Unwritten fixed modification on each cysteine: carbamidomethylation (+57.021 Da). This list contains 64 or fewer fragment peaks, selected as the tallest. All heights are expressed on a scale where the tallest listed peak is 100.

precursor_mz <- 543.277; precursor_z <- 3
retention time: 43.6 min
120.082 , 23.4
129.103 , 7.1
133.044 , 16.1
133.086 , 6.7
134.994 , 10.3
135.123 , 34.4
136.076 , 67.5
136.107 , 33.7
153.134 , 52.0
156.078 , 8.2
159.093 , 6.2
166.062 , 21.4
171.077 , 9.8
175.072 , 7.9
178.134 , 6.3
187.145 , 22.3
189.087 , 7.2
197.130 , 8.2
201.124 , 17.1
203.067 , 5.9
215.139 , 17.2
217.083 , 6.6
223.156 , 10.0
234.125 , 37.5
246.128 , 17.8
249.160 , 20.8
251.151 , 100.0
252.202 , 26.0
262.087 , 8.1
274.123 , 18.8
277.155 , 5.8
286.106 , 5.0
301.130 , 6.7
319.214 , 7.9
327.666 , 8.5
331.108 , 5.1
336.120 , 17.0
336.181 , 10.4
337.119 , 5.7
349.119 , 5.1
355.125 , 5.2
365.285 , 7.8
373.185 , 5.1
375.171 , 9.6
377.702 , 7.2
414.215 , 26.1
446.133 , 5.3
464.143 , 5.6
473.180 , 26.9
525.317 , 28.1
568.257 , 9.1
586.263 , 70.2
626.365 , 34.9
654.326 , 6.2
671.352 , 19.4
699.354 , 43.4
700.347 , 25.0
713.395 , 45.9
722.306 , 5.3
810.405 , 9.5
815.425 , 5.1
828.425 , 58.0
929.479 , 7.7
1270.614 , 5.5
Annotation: {"immonium C(cam)": 133.044, "y1-H2O": 135.123, "immonium Y": 136.076, "y1-NH3": 136.107, "y1": 153.134, "internal-ST-H2O": 171.077, "internal-DS-CO": 175.072, "internal-LT-CO": 187.145, "internal-ST": 189.087, "internal-LT-H2O": 197.130, "internal-DS": 203.067, "internal-LT": 215.139, "internal-TD": 217.083, "a2": 223.156, "internal-CL-CO": 246.128, "b2": 251.151, "y2": 252.202, "internal-TC": 262.087, "internal-CL": 274.123, "internal-HY": 301.130, "internal-STC-H2O": 331.108, "internal-YGD": 336.120, "internal-STC": 349.119, "y3": 365.285, "internal-TCL": 375.171, "b3": 414.215, "internal-DSTC": 464.143, "internal-HYGD": 473.180, "y4": 525.317, "b5-H2O": 568.257, "b5": 586.263, "y5": 626.365, "a6": 671.352, "b6": 699.354, "y6": 713.395, "y7": 828.425, "y8": 929.479}
Best match: LHYGDLTDSTCLVK[Label:13C(6)]
Confidence in the match: almost certain
Mods: a heavy SILAC label on K14 | Molecular formula: C64[13C]6H112N18O24S | Theoretical neutral mass: 1626.8019 Da | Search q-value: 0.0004 | Organism: Mus musculus | Neutral mass: 1626.809 Da | Order not fixed by the main ion series: L1-H2, G4-D5

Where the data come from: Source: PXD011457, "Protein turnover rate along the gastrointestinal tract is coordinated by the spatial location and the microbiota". In terms of species, the sample is from Mus musculus. Proteins were subjected to digestion with trypsin. The experiment used HCD for fragmentation.